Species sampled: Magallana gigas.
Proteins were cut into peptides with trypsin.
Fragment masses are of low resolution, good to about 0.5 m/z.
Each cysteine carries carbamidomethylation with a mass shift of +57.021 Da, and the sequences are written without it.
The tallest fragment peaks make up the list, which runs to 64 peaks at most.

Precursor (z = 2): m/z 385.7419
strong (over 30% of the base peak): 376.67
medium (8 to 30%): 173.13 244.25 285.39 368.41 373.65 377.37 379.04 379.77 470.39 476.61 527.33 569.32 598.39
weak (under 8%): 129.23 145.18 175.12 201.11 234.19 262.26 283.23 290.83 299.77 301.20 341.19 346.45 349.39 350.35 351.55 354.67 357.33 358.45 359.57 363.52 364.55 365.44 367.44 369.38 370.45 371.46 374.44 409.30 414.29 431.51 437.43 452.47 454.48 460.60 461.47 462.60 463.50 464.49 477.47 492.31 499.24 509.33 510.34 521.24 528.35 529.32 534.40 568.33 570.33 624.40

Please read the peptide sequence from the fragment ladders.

The uncharged mass of the precursor at m/z 385.7419 (2+) is 769.469 Da.

Starting from water plus a proton (19.018), the y series reads from the C-terminus:
y2 244.25: +225.23 = a gap that fits K/Q + P (order open)
y3 357.33: +113.08 = L/I
y4 470.39: +113.06 = L/I
y5 598.39: +128.00 = K/Q
From the last y ion to the intact peptide (MH+): 172.09 = a gap that fits A + T, or D + G (order open)

b fragments, read from the N-terminus, starting with one proton (1.007):
b2 173.13: +172.12 = a gap that fits A + T, or D + G (order open)
b3 301.20: +128.07 = K/Q
b4 414.29: +113.09 = L/I
b5 527.33: +113.04 = L/I
b6 624.40: +97.07 = P
Difference between MH+ less water and the last b ion: 128.07 = K/Q

These steps get as far as [gap 172.12](K/Q)LLP(K/Q), leaving the gaps open. I and L are not distinguished.

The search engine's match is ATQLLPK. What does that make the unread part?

Gap 172.12 -> AT (172.085)
Whole peptide: calculated 769.470 Da, measured 769.469.

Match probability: 99%
Fragment assignments: {"prec-18^2+": 376.67, "y5": 598.39, "b5": 527.33, "y2": 244.25, "y4": 470.39, "b2": 173.13, "y3": 357.33, "b4": 414.29, "b5-18": 509.33, "b3": 301.20, "b3-18": 283.23, "a2": 145.18, "b6": 624.40, "b5 13C": 528.35}